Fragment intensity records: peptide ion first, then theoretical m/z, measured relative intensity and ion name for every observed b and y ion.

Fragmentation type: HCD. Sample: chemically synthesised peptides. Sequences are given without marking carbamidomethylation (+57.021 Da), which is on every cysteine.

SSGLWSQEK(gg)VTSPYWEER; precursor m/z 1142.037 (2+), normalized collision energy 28
(1752.82 21) = y13
(1665.79 14) = y12
(1537.73 24) = y11
(1408.69 32) = y10
(1404.68 15) = b12
(1317.64 11) = b11
(1216.60 18) = b10
(1166.55 58) = y9
(1117.53 18) = b9
(1098.52 3) = y17++
(1067.48 100) = y8
(1055.01 7) = y16++
(1026.49 5) = y15++
(969.95 25) = y14++
(966.43 63) = y7
(879.40 93) = y6
(876.91 10) = y13++
(875.39 11) = b8
(833.40 3) = y12++
(782.35 6) = y5
(746.35 6) = b7
(619.28 16) = y4
(618.29 8) = b6
(531.26 19) = b5
(433.20 20) = y3
(345.18 20) = b4
(304.16 18) = y2
(232.09 9) = b3
(175.12 11) = y1

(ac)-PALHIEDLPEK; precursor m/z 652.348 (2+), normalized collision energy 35
(1164.63 8) = y10
(1157.58 2) = b10
(1093.59 6) = y9
(980.50 36) = y8
(931.49 27) = b8
(843.45 35) = y7
(818.40 75) = b7
(730.36 23) = y6
(703.38 14) = b6
(601.32 11) = y5
(574.33 27) = b5
(547.30 7) = y9++
(490.76 31) = y8++
(486.29 44) = y4
(461.25 74) = b4
(373.21 100) = y3
(324.19 18) = b3
(276.16 16) = y2
(211.11 96) = b2
(147.11 40) = y1

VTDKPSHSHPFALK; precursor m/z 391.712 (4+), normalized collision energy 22
(652.82 2) = b12++
(624.85 4) = y11++
(575.36 6) = y5
(560.80 20) = y10++
(512.27 1) = y9++
(495.24 5) = b9++
(488.92 100) = y13+++
(478.30 2) = y4
(468.76 2) = y8++
(455.24 19) = y12+++
(416.90 6) = y11+++
(400.23 2) = y7++
(331.23 2) = y3
(288.18 17) = y5++
(201.12 3) = b2
(147.11 4) = y1

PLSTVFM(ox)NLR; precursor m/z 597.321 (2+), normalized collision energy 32
(1096.58 23) = y9
(983.50 100) = y8
(896.47 22) = y7
(795.42 18) = y6
(696.35 39) = y5
(549.28 7) = y4
(498.29 3) = b5
(402.25 4) = y3
(399.22 8) = b4
(398.21 1) = y6++
(348.68 1) = y5++
(298.18 20) = b3
(288.20 4) = y2
(211.14 48) = b2
(175.12 7) = y1

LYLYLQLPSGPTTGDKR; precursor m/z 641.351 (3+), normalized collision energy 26
(1128.60 4) = y11
(1015.52 61) = y10
(918.46 9) = y9
(907.53 4) = b7
(904.98 22) = y16++
(874.47 4) = b16++
(831.43 17) = y8
(823.45 96) = y15++
(794.44 9) = b6
(774.41 9) = y7
(766.91 65) = y14++
(685.38 52) = y13++
(666.39 4) = b5
(628.83 35) = y12++
(564.80 30) = y11++
(553.30 9) = b4
(508.26 65) = y10++
(459.74 4) = y9++
(390.24 35) = b3
(303.21 26) = y2
(277.15 100) = b2
(175.12 9) = y1

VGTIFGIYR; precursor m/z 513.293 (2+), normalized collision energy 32
(926.51 31) = y8
(869.49 10) = y7
(768.44 22) = y6
(655.36 100) = y5
(508.29 41) = y4
(451.27 3) = y3
(338.18 5) = y2
(328.18 1) = y5++
(258.14 13) = b3
(175.12 7) = y1
(157.10 7) = b2

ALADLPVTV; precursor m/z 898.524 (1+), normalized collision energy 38
(581.33 3) = b6
(484.28 3) = b5
(415.26 36) = y4
(371.19 73) = b4
(318.20 5) = y3
(256.17 25) = b3
(219.13 66) = y2
(185.13 100) = b2

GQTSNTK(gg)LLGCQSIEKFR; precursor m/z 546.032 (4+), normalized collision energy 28
(944.48 5) = b8
(907.50 8) = y7
(904.48 8) = y14++
(847.46 8) = y13++
(831.40 5) = b7
(796.93 10) = y12++
(779.44 13) = y6
(692.41 8) = y5
(675.86 54) = y11++
(666.01 35) = y16+++
(632.33 10) = y15+++
(619.32 82) = y10++
(603.32 7) = y14+++
(579.32 9) = y4
(565.31 7) = y13+++
(562.78 100) = y9++
(534.27 11) = y8++
(450.28 5) = y3
(413.22 7) = y10+++
(322.19 3) = y2
(287.14 3) = b3
(186.09 25) = b2
(175.12 7) = y1

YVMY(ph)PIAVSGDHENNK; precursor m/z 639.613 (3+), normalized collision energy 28
(1280.62 19) = y12
(1183.57 4) = y11
(1070.49 35) = y10
(999.45 26) = y9
(918.38 9) = b7
(900.38 47) = y8
(877.38 6) = y15++
(847.35 5) = b6
(827.85 50) = y14++
(813.35 15) = y7
(762.33 28) = y13++
(756.33 5) = y6
(641.30 42) = y5
(640.82 100) = y12++
(637.21 11) = b4
(592.29 4) = y11++
(535.75 13) = y10++
(504.24 4) = y4
(500.23 6) = y9++
(450.69 12) = y8++
(407.18 2) = y7++
(394.18 5) = b3
(375.20 4) = y3
(321.15 4) = y5++
(263.14 42) = b2
(261.16 5) = y2
(147.11 6) = y1

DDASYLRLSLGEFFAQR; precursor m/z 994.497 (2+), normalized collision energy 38
(1467.71 5) = b13
(1320.64 23) = b12
(1191.60 7) = b11
(1167.62 32) = y10
(1134.58 3) = b10
(1054.53 38) = y9
(1021.49 5) = b9
(967.50 15) = y8
(936.98 37) = y16++
(934.46 4) = b8
(879.47 100) = y15++
(854.42 25) = y7
(843.95 3) = y14++
(821.38 11) = b7
(800.44 3) = y13++
(797.39 3) = y6
(718.90 4) = y12++
(668.35 29) = y5
(665.28 3) = b6
(662.36 4) = y11++
(552.19 4) = b5
(521.28 10) = y4
(389.13 19) = b4
(374.21 8) = y3
(303.18 10) = y2
(302.10 22) = b3
(231.06 26) = b2
(175.12 55) = y1

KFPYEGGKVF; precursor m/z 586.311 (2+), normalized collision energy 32
(1043.52 15) = y9
(907.47 32) = b8
(896.45 100) = y8
(799.40 22) = y7
(779.37 22) = b7
(722.35 2) = b6
(665.33 5) = b5
(636.34 59) = y6
(522.26 10) = y9++
(507.29 20) = y5
(503.77 10) = b9++
(454.24 10) = b8++
(450.27 5) = y4
(448.73 56) = y8++
(393.25 5) = y3
(276.17 39) = b2
(265.15 20) = y2
(166.09 34) = y1

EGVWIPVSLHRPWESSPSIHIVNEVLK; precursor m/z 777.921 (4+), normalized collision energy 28
(1262.69 7) = y22++
(1248.73 3) = y11
(1164.63 8) = y20++
(1064.57 3) = y18++
(996.04 2) = y17++
(951.56 10) = y8
(917.99 3) = y16++
(917.47 2) = b24+++
(879.82 10) = y23+++
(874.46 2) = b23+++
(842.13 100) = y22+++
(836.44 10) = b22+++
(814.50 10) = y7
(809.78 3) = y21+++
(776.75 7) = y20+++
(701.42 13) = y6
(624.87 10) = y11++
(602.35 3) = y5
(585.30 13) = b5
(476.28 11) = y8++
(472.22 25) = b4
(359.27 3) = y3
(286.14 18) = b3
(260.20 8) = y2
(187.07 13) = b2
(147.11 10) = y1